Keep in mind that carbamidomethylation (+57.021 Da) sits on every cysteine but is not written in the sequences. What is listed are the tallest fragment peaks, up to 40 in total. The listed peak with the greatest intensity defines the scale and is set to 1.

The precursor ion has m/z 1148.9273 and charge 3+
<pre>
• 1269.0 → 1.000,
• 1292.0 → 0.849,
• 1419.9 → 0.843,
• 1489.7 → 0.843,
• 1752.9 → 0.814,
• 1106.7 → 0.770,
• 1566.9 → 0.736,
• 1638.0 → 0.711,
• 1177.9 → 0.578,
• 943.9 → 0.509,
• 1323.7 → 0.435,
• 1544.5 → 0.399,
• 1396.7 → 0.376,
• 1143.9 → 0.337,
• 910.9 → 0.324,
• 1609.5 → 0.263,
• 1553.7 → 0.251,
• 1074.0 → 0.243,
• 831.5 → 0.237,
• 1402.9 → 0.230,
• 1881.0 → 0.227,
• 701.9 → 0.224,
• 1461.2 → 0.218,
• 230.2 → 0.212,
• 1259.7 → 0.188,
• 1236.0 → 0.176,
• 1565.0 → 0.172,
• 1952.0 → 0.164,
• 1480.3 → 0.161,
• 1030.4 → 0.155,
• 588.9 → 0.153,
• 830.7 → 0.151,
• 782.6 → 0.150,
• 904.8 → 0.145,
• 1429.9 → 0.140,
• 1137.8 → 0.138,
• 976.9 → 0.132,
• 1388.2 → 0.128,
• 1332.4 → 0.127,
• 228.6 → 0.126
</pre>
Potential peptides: {"ILIQGKEQPLDEEAKDAFQNAYLELGGLGER": "99%"}
Modifications: none
Molecular formula: C152H242N40O51
Monoisotopic mass: 3443.7573 Da
Precursor mass error: +0.8 ppm
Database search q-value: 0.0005
From protein: Sodium/potassium-transporting ATPase subunit alpha (ATP1A1, A0ABM5FQV5)
Residues: 520-550
Measured neutral mass: 3443.760 Da
Order taken from the database: P9-D11, E24-R31
Peak identities: 830.7 = y8, 943.9 = y9, 1106.7 = y10, 1177.9 = y11, 1292.0 = y12, 1419.9 = y13, 1566.9 = y14, 1638.0 = y15, 1752.9 = y16, 1881.0 = y17, 1952.0 = y18, 976.9 = y18^2, 1332.4 = y24^2, 1396.7 = y25^2, 1461.2 = y26^2, 1489.7 = y27^2, 1553.7 = y28^2, 1074.0 = y29^3, 782.6 = b7, 910.9 = b8, 1236.0 = b11, 1565.0 = b14, 904.8 = b16^2, 1402.9 = y13-NH3, 1480.3 = y27-H2O^2, 1544.5 = y28-H2O^2

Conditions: The sample under study is from Pogona vitticeps. The study profiles transcriptome and proteome changes across the hibernation season in a reptile, the central bearded dragon. Brain, heart and skeletal muscle were taken from three male animals per time point; proteomics compared late hibernation with 2 months post-arousal using label-free quantification. Proteins were digested with trypsin. Acquisition instrument: Orbitrap Fusion Lumos. Expect fragment mass errors of up to 0.5 m/z.